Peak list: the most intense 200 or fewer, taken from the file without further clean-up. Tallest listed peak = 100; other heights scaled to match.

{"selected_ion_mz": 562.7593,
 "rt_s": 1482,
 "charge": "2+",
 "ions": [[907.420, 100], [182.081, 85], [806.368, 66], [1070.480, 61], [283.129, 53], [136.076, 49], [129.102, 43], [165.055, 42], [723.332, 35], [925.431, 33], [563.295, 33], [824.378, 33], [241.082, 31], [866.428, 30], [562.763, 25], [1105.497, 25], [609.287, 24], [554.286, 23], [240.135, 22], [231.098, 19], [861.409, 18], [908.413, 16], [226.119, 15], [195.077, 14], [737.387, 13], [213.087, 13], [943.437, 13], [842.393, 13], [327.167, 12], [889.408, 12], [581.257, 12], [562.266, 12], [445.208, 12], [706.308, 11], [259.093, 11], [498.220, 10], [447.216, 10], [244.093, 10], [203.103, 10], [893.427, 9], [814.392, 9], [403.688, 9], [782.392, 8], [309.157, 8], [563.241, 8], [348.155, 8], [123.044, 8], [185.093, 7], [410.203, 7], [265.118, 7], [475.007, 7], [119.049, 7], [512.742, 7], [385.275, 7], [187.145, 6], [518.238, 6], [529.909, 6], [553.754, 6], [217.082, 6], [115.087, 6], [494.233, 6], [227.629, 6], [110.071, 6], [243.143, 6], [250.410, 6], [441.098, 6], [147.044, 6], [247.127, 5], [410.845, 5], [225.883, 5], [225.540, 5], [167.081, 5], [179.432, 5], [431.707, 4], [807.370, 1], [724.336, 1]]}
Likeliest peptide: EEEKPQTTY, confident
Mods: none
Elemental formula: C48H73N11O20
Mass error: +0.6 ppm
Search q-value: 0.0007
Protein match: DnaJ homolog subfamily C member 18 (DNAJC18, Q9H819)
Residues: 218-226
Species: Homo sapiens
Fragment ions:
m/z 136.076: imm. Y
m/z 182.081: y1
m/z 231.098: a2
m/z 241.082: b2-H2O
m/z 259.093: b2
m/z 265.118: y2-H2O
m/z 283.129: y2
m/z 309.157: internal PQT-H2O
m/z 327.167: internal PQT
m/z 498.220: b4-H2O
m/z 553.754: p-H2O++
m/z 562.763: p++
m/z 609.287: y5
m/z 723.332: b6-H2O
m/z 724.336: b6-H2O 13C
m/z 737.387: y6
m/z 814.392: a7
m/z 824.378: b7-H2O
m/z 842.393: b7
m/z 866.428: y7
m/z 925.431: b8-H2O
m/z 943.437: b8

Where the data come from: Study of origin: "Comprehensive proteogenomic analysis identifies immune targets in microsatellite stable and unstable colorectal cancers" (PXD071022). In terms of species, the sample is from Homo sapiens. Recorded for this sample: material: primary tumor tissue (large intestine); clinical group: colorectal adenocarcinoma; extract: HLA class I peptides (W6/32 immunoprecipitation). Take into account that no protease digestion was applied to these peptides. MS/MS acquired on Orbitrap Ascend.